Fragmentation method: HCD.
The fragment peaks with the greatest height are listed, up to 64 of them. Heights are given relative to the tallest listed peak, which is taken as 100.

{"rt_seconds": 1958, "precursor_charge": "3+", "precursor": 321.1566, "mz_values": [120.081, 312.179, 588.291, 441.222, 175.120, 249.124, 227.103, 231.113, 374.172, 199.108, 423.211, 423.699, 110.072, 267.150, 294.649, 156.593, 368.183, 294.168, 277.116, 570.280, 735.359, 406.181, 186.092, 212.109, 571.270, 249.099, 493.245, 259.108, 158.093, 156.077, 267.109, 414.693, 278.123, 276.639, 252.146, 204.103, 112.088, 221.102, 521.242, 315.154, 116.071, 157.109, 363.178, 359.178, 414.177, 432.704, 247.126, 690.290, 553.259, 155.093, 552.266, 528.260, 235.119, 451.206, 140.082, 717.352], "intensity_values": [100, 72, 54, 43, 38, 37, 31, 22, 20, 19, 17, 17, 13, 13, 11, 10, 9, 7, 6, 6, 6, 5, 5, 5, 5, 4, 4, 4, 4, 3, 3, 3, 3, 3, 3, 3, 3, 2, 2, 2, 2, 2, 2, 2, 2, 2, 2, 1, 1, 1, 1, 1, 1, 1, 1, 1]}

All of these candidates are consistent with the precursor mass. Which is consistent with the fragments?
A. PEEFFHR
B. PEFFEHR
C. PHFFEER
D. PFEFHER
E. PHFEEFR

PEFFEHR, option B. Ion types: b and y; matched: 7 for A, 12 for B, 3 for C, 7 for D and 3 for E.

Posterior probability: 99%
Peak annotations: 175.120 y1 | 312.179 y2 | 156.593 y2++ | 441.222 y3 | 588.291 y4 | 294.649 y4++ | 735.359 y5 | 368.183 y5++ | 432.704 y6++ | 227.103 b2 | 374.172 b3 | 521.242 b4 | 157.109 y1-H2O | 158.093 y1-NH3 | 294.168 y2-H2O | 423.211 y3-H2O | 212.109 y3-H2O++ | 570.280 y4-H2O | 717.352 y5-H2O | 359.178 y5-H2O++ | 423.699 y6-H2O++ | 199.108 a2 | 493.245 a4 | 315.154 p-H2O+++ | 249.099 internal EH-H2O | 267.109 internal EH | 414.177 internal FEH | 110.072 imm(H) | 112.088 imm(R-NH3) | 120.081 imm(F)